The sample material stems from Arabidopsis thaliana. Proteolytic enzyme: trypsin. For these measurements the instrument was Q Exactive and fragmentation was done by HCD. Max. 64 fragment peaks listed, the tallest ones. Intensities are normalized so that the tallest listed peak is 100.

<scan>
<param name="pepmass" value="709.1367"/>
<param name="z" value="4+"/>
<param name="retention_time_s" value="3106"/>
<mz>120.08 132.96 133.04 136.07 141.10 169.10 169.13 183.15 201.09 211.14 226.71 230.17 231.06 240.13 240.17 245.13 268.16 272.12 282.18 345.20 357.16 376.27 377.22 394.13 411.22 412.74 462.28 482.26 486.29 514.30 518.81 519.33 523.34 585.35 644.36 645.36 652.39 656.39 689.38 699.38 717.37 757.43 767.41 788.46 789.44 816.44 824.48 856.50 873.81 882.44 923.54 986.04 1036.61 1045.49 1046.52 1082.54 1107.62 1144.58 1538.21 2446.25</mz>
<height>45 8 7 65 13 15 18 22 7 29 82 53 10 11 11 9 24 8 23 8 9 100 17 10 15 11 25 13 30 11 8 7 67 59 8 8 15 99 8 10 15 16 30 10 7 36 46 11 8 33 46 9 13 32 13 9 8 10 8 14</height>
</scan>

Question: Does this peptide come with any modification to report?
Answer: Yes, report a TMT 6/10/11-plex tag on the N-terminus and a TMT 6/10/11-plex tag on K23.

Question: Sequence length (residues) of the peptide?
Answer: Residues: 23.

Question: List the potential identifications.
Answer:
#1 (+229.16)-ANAVAPAVIATPLAEAVYDDEFK(+229.16) (confidence 0.99)

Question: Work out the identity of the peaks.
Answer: {"imm F": 120.08, "imm Y": 136.07, "int AP-CO": 141.10, "int AP": 169.10, "int PL-CO": 183.15, "int AE": 201.09, "int PL": 211.14, "whole tag": 230.17, "int DD": 231.06, "int APA": 240.13, "int VAP": 268.16, "int AEA": 272.12, "int PLA": 282.18, "y1": 376.27, "int YDD": 394.13, "int PLAE": 411.22, "int PLAEA": 482.26, "b3": 486.29, "y2": 523.34, "b4": 585.35, "y3": 652.39, "b5": 656.39, "y4": 767.41, "b7": 824.48, "y5": 882.44, "b8": 923.54, "b9": 1036.61, "y6": 1045.49, "y7": 1144.58}

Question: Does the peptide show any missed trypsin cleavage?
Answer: None.

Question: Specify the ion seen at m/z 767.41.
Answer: The signal at m/z 767.41 corresponds to y4, namely the last 4 residues (DEFK), charge 1+.

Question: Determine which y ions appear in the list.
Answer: y1, y2, y3, y4, y5, y6 and y7.